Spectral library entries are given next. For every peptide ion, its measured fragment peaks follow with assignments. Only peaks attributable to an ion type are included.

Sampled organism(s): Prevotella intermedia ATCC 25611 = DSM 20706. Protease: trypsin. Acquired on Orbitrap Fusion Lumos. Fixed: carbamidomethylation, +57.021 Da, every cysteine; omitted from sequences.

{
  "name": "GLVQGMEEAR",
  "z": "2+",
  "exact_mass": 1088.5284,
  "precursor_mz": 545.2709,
  "peak_list": [[86.097, 33, "immonium L/I"], [101.071, 9, "immonium Q"], [143.119, 29, "a2"], [158.093, 9, "y1-NH3"], [171.114, 39, "b2"], [175.120, 27, "y1"], [228.135, 13, "internal VQ"], [246.158, 13, "y2"], [270.183, 13, "b3"], [317.129, 8, "internal QGM"], [375.200, 9, "y3"], [401.682, 21, "y7-H2O++"], [504.242, 16, "y4"], [635.281, 13, "y5"], [692.308, 100, "y6"], [802.353, 13, "y7-H2O"], [803.342, 32, "y7-NH3"], [820.368, 67, "y7"], [919.435, 22, "y8"]]
}
Confidence: 99%